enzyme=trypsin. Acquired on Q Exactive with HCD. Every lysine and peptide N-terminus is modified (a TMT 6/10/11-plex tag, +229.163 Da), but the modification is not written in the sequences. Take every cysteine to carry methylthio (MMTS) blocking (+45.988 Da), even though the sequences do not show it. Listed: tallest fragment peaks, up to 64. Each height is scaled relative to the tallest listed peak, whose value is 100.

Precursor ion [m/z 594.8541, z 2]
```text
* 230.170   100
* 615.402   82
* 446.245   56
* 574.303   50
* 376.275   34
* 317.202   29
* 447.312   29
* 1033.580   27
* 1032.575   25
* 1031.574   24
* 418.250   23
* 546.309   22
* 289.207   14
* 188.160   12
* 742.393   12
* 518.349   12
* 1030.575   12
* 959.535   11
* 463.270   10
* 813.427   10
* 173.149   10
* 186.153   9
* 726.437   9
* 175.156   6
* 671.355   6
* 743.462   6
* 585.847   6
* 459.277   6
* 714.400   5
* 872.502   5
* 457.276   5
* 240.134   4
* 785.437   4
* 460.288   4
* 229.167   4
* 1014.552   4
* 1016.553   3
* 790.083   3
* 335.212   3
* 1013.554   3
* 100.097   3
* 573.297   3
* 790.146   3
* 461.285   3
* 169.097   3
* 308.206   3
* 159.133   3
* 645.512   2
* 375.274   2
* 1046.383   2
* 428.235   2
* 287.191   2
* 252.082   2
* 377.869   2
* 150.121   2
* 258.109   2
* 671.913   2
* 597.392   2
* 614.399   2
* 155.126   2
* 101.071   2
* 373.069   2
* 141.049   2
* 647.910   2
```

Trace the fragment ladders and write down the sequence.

Neutral precursor mass: 1187.694 Da, from m/z 594.8541 at charge 2+.

With water plus a proton (19.018) as the starting point, the y ladder from the C-terminus reads:
y1 376.275: +357.257 = K(+229.16)
y2 447.312: +71.037 = A
y3 518.349: +71.037 = A
y4 615.402: +97.053 = P
y5 743.462: +128.060 = Q
y6 872.502: +129.040 = E
From the last y ion up to MH+: 316.20 = S with the terminal +229.16

Starting from a proton (1.007), the b series reads from the N-terminus:
b1 317.202: +316.195 = S with the terminal +229.16
b2 446.245: +129.043 = E
b3 574.303: +128.058 = Q
b4 671.355: +97.052 = P
b5 742.393: +71.038 = A
b6 813.427: +71.034 = A
Between the last b ion and the whole peptide (MH+ - H2O): 357.26 = K(+229.16)

Match = SEQPAAK, mass (calc.) = 1187.692 Da.

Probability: 0.99
Explained peaks: 101.07 -> immonium Q, 169.10 -> internal PA, 230.17 -> whole tag, 240.13 -> internal PAA, 258.11 -> internal EQ, 289.21 -> a1, 308.21 -> y4^2, 317.20 -> b1, 376.28 -> y1, 418.25 -> a2, 428.24 -> b2-H2O, 446.25 -> b2, 447.31 -> y2, 518.35 -> y3, 546.31 -> a3, 574.30 -> b3, 585.85 -> precursor-H2O^2, 597.39 -> y4-H2O, 615.40 -> y4, 671.36 -> b4, 714.40 -> a5, 726.44 -> y5-NH3, 742.39 -> b5, 743.46 -> y5, 785.44 -> a6, 813.43 -> b6, 872.50 -> y6